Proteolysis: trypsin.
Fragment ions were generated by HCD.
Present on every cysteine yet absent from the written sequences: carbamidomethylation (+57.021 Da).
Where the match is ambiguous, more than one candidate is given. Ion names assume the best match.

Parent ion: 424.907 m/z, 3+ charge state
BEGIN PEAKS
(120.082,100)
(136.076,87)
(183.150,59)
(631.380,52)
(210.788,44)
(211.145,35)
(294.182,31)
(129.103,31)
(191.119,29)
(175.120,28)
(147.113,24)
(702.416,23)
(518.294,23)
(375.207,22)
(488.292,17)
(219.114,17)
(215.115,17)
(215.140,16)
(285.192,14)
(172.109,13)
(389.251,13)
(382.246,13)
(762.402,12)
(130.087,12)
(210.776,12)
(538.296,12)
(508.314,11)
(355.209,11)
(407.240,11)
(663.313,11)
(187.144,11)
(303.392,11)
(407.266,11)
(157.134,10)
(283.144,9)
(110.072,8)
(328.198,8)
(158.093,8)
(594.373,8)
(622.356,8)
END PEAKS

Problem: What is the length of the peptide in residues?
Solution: 10 residues.

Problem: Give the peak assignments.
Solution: F immonium 120.082, y1-H2O 129.103, y1-NH3 130.087, Y immonium 136.076, y1 147.113, y2 294.182, b3 375.207, y3 407.266, b4 488.292, y4 508.314, y5 622.356

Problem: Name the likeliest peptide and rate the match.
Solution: M[Oxidation]KVIYNTLFK (0.99)
Likely interfering peptide: FALETIR (2+), giving y1 175.120, b2 219.114, y3 389.251, y4 518.294, y5 631.380, y6 702.416